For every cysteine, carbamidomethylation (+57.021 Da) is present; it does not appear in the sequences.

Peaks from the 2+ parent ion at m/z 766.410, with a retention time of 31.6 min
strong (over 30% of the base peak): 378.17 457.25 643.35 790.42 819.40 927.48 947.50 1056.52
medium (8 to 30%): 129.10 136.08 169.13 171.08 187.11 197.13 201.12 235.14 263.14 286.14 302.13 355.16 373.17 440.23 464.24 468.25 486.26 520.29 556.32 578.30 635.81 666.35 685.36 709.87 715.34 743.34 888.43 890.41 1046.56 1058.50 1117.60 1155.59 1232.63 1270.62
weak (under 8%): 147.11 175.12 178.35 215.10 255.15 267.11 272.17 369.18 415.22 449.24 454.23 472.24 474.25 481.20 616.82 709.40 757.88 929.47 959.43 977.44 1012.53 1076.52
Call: ISVDAVKPSDTFPR
Confidence in the match: confident
Competing matches: none
PTMs: none
Backbone bonds with an ion: 10 of 13
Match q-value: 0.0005
Order not shown by the fragments: P8-D10, T11-F12
Fragment assignments:
175.12: y1
201.12: b2
255.15: y2-NH3
272.17: y2
286.14: int(VDA)
302.13: int(SVD)
373.17: int(SVDA)
415.22: b4
468.25: b5-H2O
474.25: y8++
486.26: b5
520.29: y4
616.82: y11++
666.35: y12++
709.87: y13++
819.40: y7
947.50: y8
1012.53: b10
1046.56: y9
1117.60: y10
1232.63: y11

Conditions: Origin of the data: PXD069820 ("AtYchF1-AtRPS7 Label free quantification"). The sample analysed here came from Arabidopsis thaliana. The sample: material: whole seedlings; time: 11 days old. enzyme=trypsin. Instrument and fragmentation method: Orbitrap Fusion Lumos, HCD.